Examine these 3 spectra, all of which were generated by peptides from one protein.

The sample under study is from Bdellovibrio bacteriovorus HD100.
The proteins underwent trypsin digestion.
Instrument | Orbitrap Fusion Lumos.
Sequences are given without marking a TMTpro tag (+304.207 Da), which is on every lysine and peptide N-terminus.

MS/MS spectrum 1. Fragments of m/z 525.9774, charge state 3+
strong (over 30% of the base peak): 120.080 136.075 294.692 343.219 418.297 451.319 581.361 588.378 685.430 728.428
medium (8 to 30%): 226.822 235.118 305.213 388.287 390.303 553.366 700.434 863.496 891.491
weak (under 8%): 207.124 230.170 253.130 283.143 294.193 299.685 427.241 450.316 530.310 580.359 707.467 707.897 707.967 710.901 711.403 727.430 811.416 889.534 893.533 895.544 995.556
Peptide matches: {"LYFYPHK": "99%"}
Peaks accounted for:
581.361 → b2
728.428 → b3
451.319 → y1
294.692 → y2 2+
136.075 → Imm-Y
685.430 → y3
418.297 → b1
588.378 → y2
343.219 → y3 2+
120.080 → Imm-F
891.491 → b4
700.434 → a3
235.118 → int PH
305.213 → intact tag
863.496 → a4
390.303 → a1
553.366 → a2
207.124 → int PH-CO
995.556 → y5

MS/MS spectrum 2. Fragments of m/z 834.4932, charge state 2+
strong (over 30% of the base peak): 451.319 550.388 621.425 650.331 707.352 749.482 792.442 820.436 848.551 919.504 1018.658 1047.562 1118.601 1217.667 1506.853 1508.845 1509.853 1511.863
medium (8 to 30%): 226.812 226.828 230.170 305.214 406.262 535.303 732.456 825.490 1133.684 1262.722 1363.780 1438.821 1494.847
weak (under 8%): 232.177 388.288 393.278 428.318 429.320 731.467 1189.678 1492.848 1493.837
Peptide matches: {"TEDGIVQAVK": "99%"}
Peaks accounted for:
451.319 → y1
820.436 → b5
650.331 → b3
919.504 → b6
1118.601 → b8
1047.562 → b7
621.425 → y3
1018.658 → y7
1217.667 → b9
848.551 → y5
749.482 → y4
707.352 → b4
550.388 → y2
792.442 → a5
406.262 → b1
305.214 → intact tag
825.490 → p-H2O 2+
535.303 → b2
732.456 → y4-NH3
1133.684 → y8
1262.722 → y9
731.467 → y4-H2O
1189.678 → a9

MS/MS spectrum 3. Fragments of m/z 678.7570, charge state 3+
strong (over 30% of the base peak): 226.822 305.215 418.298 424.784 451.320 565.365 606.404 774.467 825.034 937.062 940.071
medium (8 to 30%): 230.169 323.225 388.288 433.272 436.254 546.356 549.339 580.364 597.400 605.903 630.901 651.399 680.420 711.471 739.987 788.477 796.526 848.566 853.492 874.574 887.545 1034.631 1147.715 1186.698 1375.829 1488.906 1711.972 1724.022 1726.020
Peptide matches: {"QILDLLADIQKR": "99%"}
Peaks accounted for:
424.784 → y4 2+
774.467 → b4
305.215 → intact tag
433.272 → b1
630.901 → y8 2+
546.356 → b2
1375.829 → y9
848.566 → y4
1147.715 → y7
1488.906 → y10
1186.698 → b8
1034.631 → y6
887.545 → b5

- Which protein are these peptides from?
  ABC-type dipeptide transport system, ATPase component (dppD, Q6MNM5).

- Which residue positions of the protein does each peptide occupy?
  TEDGIVQAVK (18-27), LYFYPHK (150-156), QILDLLADIQKR (194-205).

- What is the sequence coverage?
  Coverage by residue: 29 of 569 (5%).